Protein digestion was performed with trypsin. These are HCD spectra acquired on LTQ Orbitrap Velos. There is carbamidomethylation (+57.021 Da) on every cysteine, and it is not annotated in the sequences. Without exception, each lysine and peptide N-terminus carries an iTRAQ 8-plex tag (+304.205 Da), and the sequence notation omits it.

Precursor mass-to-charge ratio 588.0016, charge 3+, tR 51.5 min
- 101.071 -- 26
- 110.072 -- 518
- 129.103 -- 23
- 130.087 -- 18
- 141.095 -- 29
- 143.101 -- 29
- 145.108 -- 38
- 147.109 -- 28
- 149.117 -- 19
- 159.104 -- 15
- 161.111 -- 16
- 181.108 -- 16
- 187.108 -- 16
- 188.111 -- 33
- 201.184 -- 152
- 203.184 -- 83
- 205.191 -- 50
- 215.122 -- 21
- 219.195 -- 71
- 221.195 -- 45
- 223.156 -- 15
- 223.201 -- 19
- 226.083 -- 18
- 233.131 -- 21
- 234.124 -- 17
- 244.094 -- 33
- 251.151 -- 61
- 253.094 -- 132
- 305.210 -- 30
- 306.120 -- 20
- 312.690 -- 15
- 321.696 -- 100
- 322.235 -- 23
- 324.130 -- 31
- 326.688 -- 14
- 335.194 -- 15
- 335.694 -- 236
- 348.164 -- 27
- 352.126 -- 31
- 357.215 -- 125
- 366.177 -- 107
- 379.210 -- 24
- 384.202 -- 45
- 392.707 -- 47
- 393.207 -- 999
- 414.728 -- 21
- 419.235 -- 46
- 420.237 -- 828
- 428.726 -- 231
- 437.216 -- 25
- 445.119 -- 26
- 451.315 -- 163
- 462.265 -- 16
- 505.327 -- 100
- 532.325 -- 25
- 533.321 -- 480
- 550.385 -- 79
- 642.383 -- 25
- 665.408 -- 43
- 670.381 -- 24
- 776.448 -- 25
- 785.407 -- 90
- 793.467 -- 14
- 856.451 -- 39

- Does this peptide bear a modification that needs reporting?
  No, there is none to report.

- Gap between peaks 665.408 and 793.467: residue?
  They sit 128.059 apart, and that matches glutamine (Q) (residue mass 128.059).

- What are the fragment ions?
  y1 at 451.315 | y2 at 550.385 | y3 at 665.408 | y4 at 793.467 | b1 at 420.237 | b2 at 533.321 | b3 at 670.381 | b3^2 at 335.694 | b4 at 785.407 | b4^2 at 393.207 | b5 at 856.451 | b5^2 at 428.726 | y4-NH3 at 776.448 | b3-H2O^2 at 326.688 | b4-H2O^2 at 384.202 | a2 at 505.327 | a3 at 642.383 | int(LH-CO) at 223.156 | int(QD) at 244.094 | int(LH) at 251.151 | int(HD) at 253.094 | int(HDA) at 324.130 | int(LHD) at 366.177 | int(LHDA) at 437.216 | imm. Q at 101.071 | imm. H at 110.072 | tag ion at 305.210

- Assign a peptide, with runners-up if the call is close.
  DLHDAIQDVK
Probability correct: 0.99

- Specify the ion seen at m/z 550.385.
  m/z 550.385 is identified as y2, representing the last 2 residues (VK), charge 1+.